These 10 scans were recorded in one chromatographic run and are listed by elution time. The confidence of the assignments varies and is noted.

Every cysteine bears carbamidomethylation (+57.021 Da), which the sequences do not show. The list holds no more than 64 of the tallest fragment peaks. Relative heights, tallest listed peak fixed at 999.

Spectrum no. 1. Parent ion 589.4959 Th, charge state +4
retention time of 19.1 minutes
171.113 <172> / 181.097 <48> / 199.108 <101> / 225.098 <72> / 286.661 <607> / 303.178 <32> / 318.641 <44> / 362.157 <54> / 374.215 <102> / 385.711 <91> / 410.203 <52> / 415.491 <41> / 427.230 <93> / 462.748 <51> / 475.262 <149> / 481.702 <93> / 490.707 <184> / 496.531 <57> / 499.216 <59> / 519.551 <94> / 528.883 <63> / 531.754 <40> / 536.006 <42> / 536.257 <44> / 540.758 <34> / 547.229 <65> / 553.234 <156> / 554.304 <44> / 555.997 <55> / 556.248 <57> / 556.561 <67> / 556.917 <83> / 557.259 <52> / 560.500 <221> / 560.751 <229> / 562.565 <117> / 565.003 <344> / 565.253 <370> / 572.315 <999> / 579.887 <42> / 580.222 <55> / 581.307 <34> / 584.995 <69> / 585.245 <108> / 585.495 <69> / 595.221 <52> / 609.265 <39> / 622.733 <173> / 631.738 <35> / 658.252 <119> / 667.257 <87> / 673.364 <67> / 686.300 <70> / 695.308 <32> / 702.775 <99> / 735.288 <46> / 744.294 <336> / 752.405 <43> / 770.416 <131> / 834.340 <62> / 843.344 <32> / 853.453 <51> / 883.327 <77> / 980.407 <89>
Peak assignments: 171.113 [int PT-CO] | 181.097 [int PT-H2O] | 199.108 [int PT] | 225.098 [b(2)+] | 286.661 [y(6)++] | 303.178 [y(3)+] | 318.641 [b(5)++] | 362.157 [b(3)+] | 374.215 [y(4)+] | 385.711 [y(8)++] | 427.230 [y(9)-H3PO4++] | 462.748 [y(10)-H3PO4++] | 475.262 [y(5)+] | 490.707 [b(9)-H3PO4++] | 499.216 [b(4)+] | 554.304 [y(6)-H2O+] | 565.003 [p-H3PO4++++] | 565.253 [p-H3PO4++++ M+1] | 572.315 [y(6)+] | 584.995 [p-H2O++++] | 585.245 [p-NH3++++] | 585.495 [p-NH3++++ M+1] | 595.221 [b(16)+++] | 622.733 [b(11)-H2O++] | 631.738 [b(11)++] | 658.252 [b(12)-H2O++] | 667.257 [b(12)++] | 673.364 [y(7)+] | 702.775 [b(13)++] | 744.294 [b(14)-H3PO4++] | 752.405 [y(8)-H2O+] | 770.416 [y(8)+] | 843.344 [b(16)-H3PO4++] | 853.453 [y(9)-H3PO4+] | 883.327 [b(16)-H2O++] | 980.407 [b(9)-H3PO4+]
Best candidate: HSHHHSSST(ph)PSAAT(ph)PTPTAGAR - 0.35; or HSHHHSSS(ph)TPSAAT(ph)PTPTAGAR - 0.25; or HSHHHS(ph)SSTPSAAT(ph)PTPTAGAR - 0.20; or HSHHHSS(ph)STPSAAT(ph)PTPTAGAR - 0.15
These differ only in where the modification sits.

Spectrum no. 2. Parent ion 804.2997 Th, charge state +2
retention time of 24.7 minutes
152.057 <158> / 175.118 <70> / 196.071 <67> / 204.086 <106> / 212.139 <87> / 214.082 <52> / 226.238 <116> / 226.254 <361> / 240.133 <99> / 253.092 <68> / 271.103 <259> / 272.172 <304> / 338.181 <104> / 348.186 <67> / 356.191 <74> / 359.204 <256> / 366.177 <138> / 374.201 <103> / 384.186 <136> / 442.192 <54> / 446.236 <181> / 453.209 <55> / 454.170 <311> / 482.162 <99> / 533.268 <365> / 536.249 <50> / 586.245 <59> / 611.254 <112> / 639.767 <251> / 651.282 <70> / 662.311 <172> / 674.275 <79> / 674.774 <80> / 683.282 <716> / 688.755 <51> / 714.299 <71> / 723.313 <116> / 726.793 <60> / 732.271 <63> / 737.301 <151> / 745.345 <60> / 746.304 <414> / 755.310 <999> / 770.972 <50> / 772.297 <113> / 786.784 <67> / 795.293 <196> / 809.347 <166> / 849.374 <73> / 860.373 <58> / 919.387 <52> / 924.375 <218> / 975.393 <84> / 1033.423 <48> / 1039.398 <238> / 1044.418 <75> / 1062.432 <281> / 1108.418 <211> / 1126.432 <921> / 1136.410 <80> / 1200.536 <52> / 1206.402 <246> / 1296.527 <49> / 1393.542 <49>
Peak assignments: 175.118 [y(1)+] | 214.082 [b(3)-H2O+] | 271.103 [b(4)-H2O+] | 272.172 [y(2)+] | 359.204 [y(3)+] | 384.186 [b(5)-H2O+] | 446.236 [y(4)+] | 533.268 [y(5)+] | 586.245 [b(7)-H3PO4+] | 611.254 [y(11)-H3PO4++] | 639.767 [y(12)-H3PO4++] | 662.311 [y(6)+] | 683.282 [y(13)-H3PO4++] | 688.755 [y(12)++] | 726.793 [y(14)-H3PO4++] | 732.271 [y(13)++] | 745.345 [y(7)-CH4SO+] | 755.310 [p-H3PO4++] | 772.297 [p-CH4SO++] | 795.293 [p-H2O++] | 809.347 [y(7)+] | 860.373 [y(8)-CH4SO+] | 924.375 [y(8)+] | 1039.398 [y(9)+] | 1108.418 [y(10)-H3PO4+] | 1206.402 [y(10)+]
Best candidate: GSSGIS(ph)DDM(ox)ESSSPR - 0.65; or GSS(ph)GISDDM(ox)ESSSPR - 0.30
These differ only in where the modification sits.

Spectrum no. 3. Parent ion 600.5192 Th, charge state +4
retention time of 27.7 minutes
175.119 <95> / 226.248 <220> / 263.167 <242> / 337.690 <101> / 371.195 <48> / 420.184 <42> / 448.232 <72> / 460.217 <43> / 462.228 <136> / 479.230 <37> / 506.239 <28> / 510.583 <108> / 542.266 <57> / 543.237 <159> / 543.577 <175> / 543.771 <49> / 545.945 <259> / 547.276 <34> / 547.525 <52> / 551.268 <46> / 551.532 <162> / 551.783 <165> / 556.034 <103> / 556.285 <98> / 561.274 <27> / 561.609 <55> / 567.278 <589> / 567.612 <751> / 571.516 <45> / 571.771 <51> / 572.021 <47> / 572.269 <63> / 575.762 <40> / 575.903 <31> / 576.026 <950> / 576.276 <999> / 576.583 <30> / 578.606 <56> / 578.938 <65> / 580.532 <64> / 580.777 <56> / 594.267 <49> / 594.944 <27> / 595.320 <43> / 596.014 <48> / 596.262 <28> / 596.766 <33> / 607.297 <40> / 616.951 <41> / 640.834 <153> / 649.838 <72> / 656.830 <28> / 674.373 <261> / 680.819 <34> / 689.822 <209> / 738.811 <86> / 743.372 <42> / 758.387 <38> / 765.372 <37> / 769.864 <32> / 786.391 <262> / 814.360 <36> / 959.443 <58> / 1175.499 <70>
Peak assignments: 175.119 [y(1)+] | 337.690 [y(6)++] | 462.228 [b(8)++] | 542.266 [b(5)+] | 575.903 [b(14)+++] | 576.026 [p-H3PO4++++] | 576.276 [p-H3PO4++++ M+1] | 596.014 [p-H2O++++] | 596.262 [p-NH3++++] | 674.373 [y(6)+] | 689.822 [y(12)-H3PO4++] | 738.811 [y(12)++] | 786.391 [b(7)+] | 814.360 [b(14)-H3PO4++]
Best candidate: NRPSSPFHPSQS(ph)RS(ph)PPPHAR - 0.45; or NRPSSPFHPS(ph)QSRS(ph)PPPHAR - 0.35; or NRPSSPFHPS(ph)QS(ph)RSPPPHAR - 0.10
These differ only in where the modification sits.

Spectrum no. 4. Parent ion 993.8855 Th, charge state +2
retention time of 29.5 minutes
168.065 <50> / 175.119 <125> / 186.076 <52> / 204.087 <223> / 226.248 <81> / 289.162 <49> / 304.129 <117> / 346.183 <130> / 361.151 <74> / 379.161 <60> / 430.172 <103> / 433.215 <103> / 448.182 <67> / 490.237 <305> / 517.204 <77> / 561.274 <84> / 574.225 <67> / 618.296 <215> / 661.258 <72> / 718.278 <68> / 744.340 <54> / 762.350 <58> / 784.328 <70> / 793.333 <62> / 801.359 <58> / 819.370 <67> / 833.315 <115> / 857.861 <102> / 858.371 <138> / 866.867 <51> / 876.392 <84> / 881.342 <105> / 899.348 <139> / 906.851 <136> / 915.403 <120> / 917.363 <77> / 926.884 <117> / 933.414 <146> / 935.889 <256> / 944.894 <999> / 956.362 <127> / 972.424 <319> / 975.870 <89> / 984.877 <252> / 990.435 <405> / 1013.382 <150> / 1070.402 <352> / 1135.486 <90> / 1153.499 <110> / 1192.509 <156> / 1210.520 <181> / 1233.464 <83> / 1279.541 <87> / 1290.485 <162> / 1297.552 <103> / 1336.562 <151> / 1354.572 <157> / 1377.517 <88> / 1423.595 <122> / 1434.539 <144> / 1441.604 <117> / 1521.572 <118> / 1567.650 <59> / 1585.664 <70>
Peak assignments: 175.119 [y(1)+] | 289.162 [y(2)+] | 304.129 [b(3)-H2O+] | 346.183 [y(3)+] | 361.151 [b(4)-H2O+] | 379.161 [b(4)+] | 433.215 [y(4)+] | 448.182 [b(5)-H2O+] | 490.237 [y(5)+] | 561.274 [y(6)+] | 618.296 [y(7)+] | 744.340 [y(9)-H3PO4+] | 784.328 [y(20)-H3PO4++] | 801.359 [y(10)-H3PO4+] | 833.315 [y(20)++] | 857.861 [y(21)-H3PO4++] | 906.851 [y(21)++] | 915.403 [y(12)-H3PO4+] | 917.363 [b(10)+] | 944.894 [p-H3PO4++] | 956.362 [y(11)+] | 972.424 [y(13)-H3PO4+] | 984.877 [p-H2O++] | 1013.382 [y(12)+] | 1070.402 [y(13)+] | 1135.486 [y(14)-H3PO4+] | 1192.509 [y(15)-H3PO4+] | 1233.464 [y(14)+] | 1279.541 [y(16)-H3PO4+] | 1290.485 [y(15)+] | 1336.562 [y(17)-H3PO4+] | 1377.517 [y(16)+] | 1423.595 [y(18)-H3PO4+] | 1434.539 [y(17)+] | 1521.572 [y(18)+] | 1567.650 [y(20)-H3PO4+]
Best candidate: SSFGSSGSGYGGGGGS(ph)GAGSGNR - 0.99
Theoretical neutral mass: 1985.7501 Da
Matched intensity: 63%

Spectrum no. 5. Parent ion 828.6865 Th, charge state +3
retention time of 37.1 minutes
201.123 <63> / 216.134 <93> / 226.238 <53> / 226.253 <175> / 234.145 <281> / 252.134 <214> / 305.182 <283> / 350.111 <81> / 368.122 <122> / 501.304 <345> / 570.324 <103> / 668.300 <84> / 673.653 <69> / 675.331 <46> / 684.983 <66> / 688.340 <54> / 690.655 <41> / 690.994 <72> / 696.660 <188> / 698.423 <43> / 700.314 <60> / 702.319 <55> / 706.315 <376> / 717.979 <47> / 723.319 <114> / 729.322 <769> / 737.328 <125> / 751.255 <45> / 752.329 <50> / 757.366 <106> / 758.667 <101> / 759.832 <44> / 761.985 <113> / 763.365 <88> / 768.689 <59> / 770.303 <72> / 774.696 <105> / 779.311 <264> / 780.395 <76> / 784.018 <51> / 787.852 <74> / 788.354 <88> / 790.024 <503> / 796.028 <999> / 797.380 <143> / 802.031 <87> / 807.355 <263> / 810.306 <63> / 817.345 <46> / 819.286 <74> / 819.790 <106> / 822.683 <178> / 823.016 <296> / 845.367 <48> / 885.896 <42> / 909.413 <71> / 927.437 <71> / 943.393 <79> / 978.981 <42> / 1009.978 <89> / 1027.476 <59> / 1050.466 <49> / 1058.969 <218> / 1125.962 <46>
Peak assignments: 201.123 [b(2)+] | 216.134 [y(2)-H2O+] | 234.145 [y(2)+] | 305.182 [y(3)+] | 350.111 [b(3)-H2O+] | 368.122 [b(3)+] | 501.304 [y(5)+] | 570.324 [y(6)-H3PO4+] | 668.300 [y(6)+] | 688.340 [y(13)-H3PO4++] | 698.423 [y(7)-H3PO4+] | 706.315 [y(19)+++] | 737.328 [y(13)++] | 761.985 [y(20)+++] | 770.303 [b(14)-H2O++] | 779.311 [b(14)++] | 787.852 [y(14)++] | 788.354 [y(14)++ M+1] | 796.028 [p-H3PO4+++] | 807.355 [p-CH4SO+++] | 822.683 [p-H2O+++] | 823.016 [p-NH3+++] | 845.367 [y(15)++] | 909.413 [y(16)++] | 927.437 [y(8)+] | 943.393 [b(17)-H3PO4++] | 1009.978 [y(19)-H3PO4++] | 1050.466 [y(19)-NH3++] | 1058.969 [y(19)++] | 1125.962 [b(20)++]
Best candidate: LSS(ph)PSDKDTPSM(ox)NTMKS(ph)PVASK - 0.95
Theoretical neutral mass: 2483.0362 Da
Matched intensity: 57%

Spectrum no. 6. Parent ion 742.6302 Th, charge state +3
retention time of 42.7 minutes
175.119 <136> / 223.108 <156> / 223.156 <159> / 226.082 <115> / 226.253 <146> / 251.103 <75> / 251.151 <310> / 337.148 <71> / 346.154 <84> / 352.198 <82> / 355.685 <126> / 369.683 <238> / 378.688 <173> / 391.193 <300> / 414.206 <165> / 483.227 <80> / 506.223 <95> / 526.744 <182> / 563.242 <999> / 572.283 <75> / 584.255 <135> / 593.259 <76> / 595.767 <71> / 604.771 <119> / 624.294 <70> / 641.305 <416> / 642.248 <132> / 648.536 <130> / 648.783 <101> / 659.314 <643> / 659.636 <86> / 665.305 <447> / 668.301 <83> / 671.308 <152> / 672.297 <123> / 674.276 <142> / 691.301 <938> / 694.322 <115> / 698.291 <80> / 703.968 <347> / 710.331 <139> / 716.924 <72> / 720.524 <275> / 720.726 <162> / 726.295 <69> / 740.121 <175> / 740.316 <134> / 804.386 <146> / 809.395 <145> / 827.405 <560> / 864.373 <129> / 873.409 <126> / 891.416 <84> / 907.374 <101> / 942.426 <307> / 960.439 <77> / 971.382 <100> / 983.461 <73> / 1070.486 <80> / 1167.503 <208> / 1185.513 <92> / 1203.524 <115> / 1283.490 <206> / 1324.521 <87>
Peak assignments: 175.119 [y(1)+] | 223.156 [a(2)+] | 251.151 [b(2)+] | 337.148 [y(6)-H2O++] | 346.154 [y(6)++] | 352.198 [b(3)+] | 369.683 [b(7)-H2O++] | 378.688 [b(7)++] | 391.193 [y(3)+] | 414.206 [b(8)++] | 506.223 [y(4)+] | 563.242 [y(5)+] | 572.283 [b(5)+] | 641.305 [b(6)-H2O+] | 659.314 [b(6)+] | 674.276 [y(6)-NH3+] | 691.301 [y(6)+] | 804.386 [y(7)+] | 809.395 [b(8)-H2O+] | 827.405 [b(8)+] | 873.409 [y(8)-H3PO4+] | 960.439 [y(9)-H3PO4+] | 971.382 [y(8)+] | 983.461 [b(10)-H2O+] | 1070.486 [b(11)-H3PO4+] | 1324.521 [b(13)-H3PO4+]
Best candidate: HITYGSPASSS(ph)SS(ph)IQGDSER - 0.25; or HITYGSPASS(ph)SSS(ph)IQGDSER - 0.25; or HITYGSPASSS(ph)S(ph)SIQGDSER - 0.15; or HITYGSPAS(ph)SSSS(ph)IQGDSER - 0.15
These differ only in where the modification sits.

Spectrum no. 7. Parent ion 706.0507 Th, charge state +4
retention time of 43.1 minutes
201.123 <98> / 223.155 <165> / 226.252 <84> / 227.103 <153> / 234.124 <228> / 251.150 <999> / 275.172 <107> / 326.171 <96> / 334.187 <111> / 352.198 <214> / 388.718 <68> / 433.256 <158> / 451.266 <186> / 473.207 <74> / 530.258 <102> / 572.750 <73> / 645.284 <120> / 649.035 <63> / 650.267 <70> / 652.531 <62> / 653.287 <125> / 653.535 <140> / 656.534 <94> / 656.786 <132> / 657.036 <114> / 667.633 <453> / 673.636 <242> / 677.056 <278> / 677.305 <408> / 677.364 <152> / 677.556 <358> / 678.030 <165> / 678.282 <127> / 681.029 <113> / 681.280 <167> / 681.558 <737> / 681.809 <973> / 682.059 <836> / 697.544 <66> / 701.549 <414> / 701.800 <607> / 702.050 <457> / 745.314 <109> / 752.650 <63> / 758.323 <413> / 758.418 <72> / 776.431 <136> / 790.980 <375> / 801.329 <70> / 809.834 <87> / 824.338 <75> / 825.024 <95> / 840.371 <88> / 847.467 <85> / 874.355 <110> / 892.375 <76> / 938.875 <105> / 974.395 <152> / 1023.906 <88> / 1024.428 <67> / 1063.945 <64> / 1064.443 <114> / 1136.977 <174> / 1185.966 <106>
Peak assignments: 201.123 [int TV] | 223.155 [a(2)+] | 227.103 [int PE] | 251.150 [b(2)+] | 275.172 [y(2)+] | 326.171 [int VPE] | 334.187 [b(3)-H2O+] | 352.198 [b(3)+] | 388.718 [b(7)++] | 433.256 [b(4)-H2O+] | 451.266 [b(4)+] | 473.207 [y(8)-H3PO4++] | 530.258 [y(5)-H3PO4+] | 645.284 [y(6)-H3PO4+] | 677.364 [b(6)+] | 681.558 [p-H3PO4++++] | 681.809 [p-H3PO4++++ M+1] | 682.059 [p-H3PO4++++ M+2] | 701.549 [p-H2O++++] | 701.800 [p-NH3++++] | 702.050 [p-NH3++++ M+1] | 745.314 [y(13)-H3PO4++] | 758.418 [b(7)-H2O+] | 776.431 [b(7)+] | 790.980 [y(20)+++] | 809.834 [y(14)-H3PO4++] | 847.467 [b(8)+] | 874.355 [y(15)-H3PO4++] | 892.375 [b(23)+++] | 938.875 [y(16)-H3PO4++] | 974.395 [y(17)-H3PO4++] | 1136.977 [y(20)-H3PO4++] | 1185.966 [y(20)++]
Best candidate: LHTVPEVAEEEGDKDEYHDAS(ph)DKQ - 0.99
Theoretical neutral mass: 2820.1763 Da
Matched intensity: 64%

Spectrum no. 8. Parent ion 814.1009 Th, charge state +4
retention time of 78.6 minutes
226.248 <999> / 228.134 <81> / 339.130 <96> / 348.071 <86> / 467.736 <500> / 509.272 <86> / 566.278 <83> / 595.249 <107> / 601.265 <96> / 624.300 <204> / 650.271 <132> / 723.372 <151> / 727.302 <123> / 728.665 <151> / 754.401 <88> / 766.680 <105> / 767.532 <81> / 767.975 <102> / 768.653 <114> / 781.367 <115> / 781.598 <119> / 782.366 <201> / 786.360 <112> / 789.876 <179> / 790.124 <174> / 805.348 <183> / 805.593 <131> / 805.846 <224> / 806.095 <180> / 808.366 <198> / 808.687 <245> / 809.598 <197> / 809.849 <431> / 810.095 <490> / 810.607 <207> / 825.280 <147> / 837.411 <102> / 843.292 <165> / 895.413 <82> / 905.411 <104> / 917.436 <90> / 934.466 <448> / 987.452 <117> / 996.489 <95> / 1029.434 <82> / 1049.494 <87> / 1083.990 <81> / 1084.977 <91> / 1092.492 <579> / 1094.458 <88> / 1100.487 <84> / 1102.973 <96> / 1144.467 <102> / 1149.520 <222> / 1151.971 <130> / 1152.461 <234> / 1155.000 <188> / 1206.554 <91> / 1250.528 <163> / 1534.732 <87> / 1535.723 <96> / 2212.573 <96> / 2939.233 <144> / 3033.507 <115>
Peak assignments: 467.736 [y(9)++] | 509.272 [y(5)+] | 601.265 [int PSGPFD] | 624.300 [y(6)+] | 650.271 [int PDYHH] | 723.372 [y(7)+] | 728.665 [y(20)+++] | 766.680 [y(21)+++] | 809.598 [p-H2O++++] | 809.849 [p-NH3++++] | 810.095 [p-NH3++++ M+1] | 825.280 [b(8)-H2O+] | 837.411 [y(8)+] | 843.292 [b(8)+] | 917.436 [y(9)-NH3+] | 934.466 [y(9)+] | 1029.434 [b(19)++] | 1049.494 [y(10)+] | 1083.990 [y(20)-NH3++] | 1092.492 [y(20)++] | 1094.458 [b(20)-NH3++] | 1102.973 [b(20)++] | 1149.520 [y(21)++] | 1151.971 [b(21)-NH3++] | 1534.732 [y(15)+] | 1535.723 [y(15)+ M+1]
Best candidate: QSSAS(ph)STNINPDYHHPSGPFDPNVDSFGAK - 0.25; or QSS(ph)ASSTNINPDYHHPSGPFDPNVDSFGAK - 0.20; or QS(ph)SASSTNINPDYHHPSGPFDPNVDSFGAK - 0.20; or QSSASS(ph)TNINPDYHHPSGPFDPNVDSFGAK - 0.20
These differ only in where the modification sits.

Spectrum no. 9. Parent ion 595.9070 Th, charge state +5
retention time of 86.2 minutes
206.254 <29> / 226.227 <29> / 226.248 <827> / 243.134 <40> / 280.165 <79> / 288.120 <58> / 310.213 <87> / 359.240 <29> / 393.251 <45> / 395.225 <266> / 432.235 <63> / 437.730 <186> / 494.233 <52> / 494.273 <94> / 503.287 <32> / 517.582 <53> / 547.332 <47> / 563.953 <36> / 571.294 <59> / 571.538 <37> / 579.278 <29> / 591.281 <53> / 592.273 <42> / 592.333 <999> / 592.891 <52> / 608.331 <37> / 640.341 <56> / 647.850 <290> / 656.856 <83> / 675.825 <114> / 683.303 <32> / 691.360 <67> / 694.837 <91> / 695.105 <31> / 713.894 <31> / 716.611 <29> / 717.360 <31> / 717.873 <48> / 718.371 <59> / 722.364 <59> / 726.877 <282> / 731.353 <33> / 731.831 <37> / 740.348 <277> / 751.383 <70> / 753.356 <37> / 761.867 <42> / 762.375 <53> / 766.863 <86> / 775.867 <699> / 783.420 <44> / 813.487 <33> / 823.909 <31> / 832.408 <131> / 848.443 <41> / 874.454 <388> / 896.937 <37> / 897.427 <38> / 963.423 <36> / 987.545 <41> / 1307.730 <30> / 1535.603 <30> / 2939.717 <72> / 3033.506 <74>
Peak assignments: 243.134 [int IE] | 310.213 [int PVI] | 395.225 [y(11)+++] | 437.730 [y(8)++] | 494.273 [y(9)++] | 503.287 [y(5)+] | 517.582 [b(14)+++] | 592.273 [b(5)-NH3+] | 592.333 [y(11)++] | 640.341 [y(6)+] | 647.850 [y(12)-H2O++] | 656.856 [y(12)++] | 675.825 [b(12)++] | 691.360 [b(13)-H3PO4++] | 726.877 [b(14)-H3PO4++] | 731.831 [b(13)-NH3++] | 740.348 [b(13)++] | 753.356 [b(7)+] | 766.863 [b(14)-H2O++] | 775.867 [b(14)++] | 783.420 [b(15)-H3PO4++] | 832.408 [b(15)++] | 874.454 [y(8)+] | 896.937 [b(16)++] | 987.545 [y(9)+]
Best candidate: LS(ph)SKLSGYHTPVEAIEPVIPHHELGGK - 0.40; or LSS(ph)KLSGYHTPVEAIEPVIPHHELGGK - 0.35; or LSSKLS(ph)GYHTPVEAIEPVIPHHELGGK - 0.10
These differ only in where the modification sits.

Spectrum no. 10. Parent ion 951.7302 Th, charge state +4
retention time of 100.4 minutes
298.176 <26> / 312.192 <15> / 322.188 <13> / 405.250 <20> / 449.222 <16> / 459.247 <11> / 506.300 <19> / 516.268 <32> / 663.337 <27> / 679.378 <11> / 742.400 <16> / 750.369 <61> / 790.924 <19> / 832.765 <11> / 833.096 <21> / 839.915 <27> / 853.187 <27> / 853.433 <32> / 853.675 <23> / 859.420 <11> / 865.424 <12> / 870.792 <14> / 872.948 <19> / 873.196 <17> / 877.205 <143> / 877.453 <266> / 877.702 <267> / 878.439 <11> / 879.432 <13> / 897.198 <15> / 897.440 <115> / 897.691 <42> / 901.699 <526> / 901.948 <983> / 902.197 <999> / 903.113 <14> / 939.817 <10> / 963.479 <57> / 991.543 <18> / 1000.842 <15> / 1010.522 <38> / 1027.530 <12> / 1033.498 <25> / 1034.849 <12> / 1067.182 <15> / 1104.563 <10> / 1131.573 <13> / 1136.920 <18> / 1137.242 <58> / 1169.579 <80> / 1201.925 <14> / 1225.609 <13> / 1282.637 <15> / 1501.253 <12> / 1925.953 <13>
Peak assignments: 298.176 [b(3)+] | 322.188 [y(2)+] | 449.222 [y(7)++] | 459.247 [y(3)+] | 516.268 [y(4)+] | 663.337 [y(5)+] | 750.369 [y(6)+] | 879.432 [y(16)++] | 897.440 [y(7)+] | 901.699 [y(34)++++] | 901.948 [y(34)++++ M+1] | 902.197 [y(34)++++ M+2] | 963.479 [y(18)++] | 1010.522 [y(8)+] | 1027.530 [y(19)++] | 1033.498 [y(29)+++] | 1067.182 [y(30)+++] | 1131.573 [y(21)++] | 1169.579 [y(33)+++] | 1201.925 [y(34)+++] | 1225.609 [y(10)+] | 1282.637 [y(11)+] | 1925.953 [y(18)+]
Best candidate: SLPPPITPS(ph)PSISSTAHKPAISSTSGSQLFSFGHFR - 0.35; or SLPPPIT(ph)PSPSISSTAHKPAISSTSGSQLFSFGHFR - 0.35; or SLPPPITPSPSIS(ph)STAHKPAISSTSGSQLFSFGHFR - 0.10; or SLPPPITPSPS(ph)ISSTAHKPAISSTSGSQLFSFGHFR - 0.10
These differ only in where the modification sits.

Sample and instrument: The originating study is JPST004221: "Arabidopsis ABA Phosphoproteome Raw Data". Sample from Arabidopsis thaliana. The study tracks how the Arabidopsis phosphoproteome responds to abscisic acid over time in shoots and roots. Two-week-old wild-type Col-0 seedlings were treated with 50 µM ABA for 0, 15, 30 and 90 min, with three independent biological replicates per condition. Phosphopeptides enriched by HAMMOC (hydroxy acid-modified metal oxide chromatography); label-free quantification by data-dependent acquisition on a Q Exactive. The sample: strain: Col-0; genotype: wild type; material: shoot; treatment: abscisic acid (ABA); dose: 50 µM; time: 90 min; extract: phosphopeptide enrichment (HAMMOC). Protein cleavage by trypsin. Spectra were recorded on Q Exactive using HCD fragmentation.